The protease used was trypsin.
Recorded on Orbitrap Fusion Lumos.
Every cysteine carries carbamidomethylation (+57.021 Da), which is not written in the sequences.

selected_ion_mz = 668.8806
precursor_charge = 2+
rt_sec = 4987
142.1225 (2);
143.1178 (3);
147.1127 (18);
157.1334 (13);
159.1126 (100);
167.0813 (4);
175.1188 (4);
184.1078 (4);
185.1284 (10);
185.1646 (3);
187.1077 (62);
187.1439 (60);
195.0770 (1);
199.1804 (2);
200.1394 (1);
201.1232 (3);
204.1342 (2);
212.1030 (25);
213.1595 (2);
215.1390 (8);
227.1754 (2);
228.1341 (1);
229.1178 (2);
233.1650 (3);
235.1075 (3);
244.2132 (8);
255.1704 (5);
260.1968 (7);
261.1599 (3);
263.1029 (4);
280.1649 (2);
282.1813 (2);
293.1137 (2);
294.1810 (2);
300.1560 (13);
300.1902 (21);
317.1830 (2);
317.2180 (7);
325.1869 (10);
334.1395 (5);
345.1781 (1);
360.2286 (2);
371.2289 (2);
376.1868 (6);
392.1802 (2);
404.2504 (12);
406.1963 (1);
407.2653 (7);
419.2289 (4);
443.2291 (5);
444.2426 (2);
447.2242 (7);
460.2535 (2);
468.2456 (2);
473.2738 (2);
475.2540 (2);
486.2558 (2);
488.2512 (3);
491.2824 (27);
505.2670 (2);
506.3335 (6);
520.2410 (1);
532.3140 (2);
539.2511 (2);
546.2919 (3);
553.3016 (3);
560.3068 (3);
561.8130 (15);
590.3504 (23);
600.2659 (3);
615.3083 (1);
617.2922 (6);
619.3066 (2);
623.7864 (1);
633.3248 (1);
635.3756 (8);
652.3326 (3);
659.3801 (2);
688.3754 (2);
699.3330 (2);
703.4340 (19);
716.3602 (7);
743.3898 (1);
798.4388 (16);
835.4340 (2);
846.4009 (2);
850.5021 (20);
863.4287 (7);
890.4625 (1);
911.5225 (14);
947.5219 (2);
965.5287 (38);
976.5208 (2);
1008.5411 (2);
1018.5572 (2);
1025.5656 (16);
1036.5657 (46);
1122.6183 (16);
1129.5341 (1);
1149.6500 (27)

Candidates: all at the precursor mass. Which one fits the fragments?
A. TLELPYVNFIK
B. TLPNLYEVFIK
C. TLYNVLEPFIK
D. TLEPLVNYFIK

Candidate B.

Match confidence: very high
Peak annotations:
y1 147.1127
y2 260.1968
y3 407.2653
y4 506.3335
y5 635.3756
y6 798.4388
y7 911.5225
y8 1025.5656
y9 1122.6183
y9++ 561.8130
b2 215.1390
y8-NH3 1008.5411
y9-NH3++ 553.3016
b3-H2O 294.1810
a2 187.1439
internal-LPN 325.1869
internal-VFI 360.2286
internal-EVF 376.1868
internal-YEV 392.1802
internal-LYE 406.1963
internal-PNLY 488.2512
internal-LYEV 505.2670
internal-NLYE 520.2410
internal-YEVF 539.2511
internal-PNLYE 617.2922
internal-PNLYEV 716.3602
Looks chimeric with: SVLADFLVSSGLK/2 at m/z 668.38, with b2 187.1077, b3 300.1902, y3 317.2180, b4 371.2289, y4 404.2504, b5 486.2558, y5 491.2824, y6 590.3504, b6 633.3248, y7 703.4340, y8 850.5021, y9 965.5287, y10 1036.5657, y11 1149.6500